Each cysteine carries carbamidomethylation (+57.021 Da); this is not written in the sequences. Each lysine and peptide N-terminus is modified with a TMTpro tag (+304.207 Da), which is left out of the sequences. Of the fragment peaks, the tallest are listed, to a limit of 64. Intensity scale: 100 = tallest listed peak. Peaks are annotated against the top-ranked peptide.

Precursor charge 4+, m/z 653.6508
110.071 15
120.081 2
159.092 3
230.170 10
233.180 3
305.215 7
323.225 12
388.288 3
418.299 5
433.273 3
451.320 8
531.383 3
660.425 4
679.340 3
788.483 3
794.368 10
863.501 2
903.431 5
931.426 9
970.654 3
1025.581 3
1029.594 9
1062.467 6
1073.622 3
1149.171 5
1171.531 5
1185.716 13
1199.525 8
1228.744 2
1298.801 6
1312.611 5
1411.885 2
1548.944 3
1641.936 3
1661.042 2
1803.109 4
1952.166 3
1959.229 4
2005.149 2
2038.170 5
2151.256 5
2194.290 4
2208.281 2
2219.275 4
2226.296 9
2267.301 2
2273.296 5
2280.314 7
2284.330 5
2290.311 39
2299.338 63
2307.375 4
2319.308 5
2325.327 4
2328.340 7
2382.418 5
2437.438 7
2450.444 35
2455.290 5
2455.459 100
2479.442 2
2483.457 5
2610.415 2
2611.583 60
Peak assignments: 305.215 (tag ion), 418.299 (b1), 451.320 (y1), 531.383 (b2), 660.425 (b3), 788.483 (b4), 970.654 (y3), 1228.744 (y5), 1641.936 (b8), 1661.042 (y6), 1952.166 (y8), 2194.290 (y10), 2611.583 (p)
Proposed peptide: LLEQYKEESKK, 90%
PTMs: only the fixed ones
Formula: C94[13C]28H203N19[15N]8O33
Share of listed intensity explained: 18%
Cleavages seen: 8 of 10
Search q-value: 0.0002
Precursor neutral mass: 2610.574 Da
Stretches of unproven order: S9-K10

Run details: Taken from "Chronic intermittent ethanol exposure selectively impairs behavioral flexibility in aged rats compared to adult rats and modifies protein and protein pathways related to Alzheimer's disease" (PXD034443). Material from Rattus norvegicus was analysed. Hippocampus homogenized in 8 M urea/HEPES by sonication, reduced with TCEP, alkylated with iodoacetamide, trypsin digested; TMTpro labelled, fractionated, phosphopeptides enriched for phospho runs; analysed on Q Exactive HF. Sample details: material: hippocampus; time: young adult (8 weeks old at start); tmt mix: ethanol gavage and water gavage rats; fraction: 13. Digest: trypsin. Analysis was carried out on Q Exactive HF.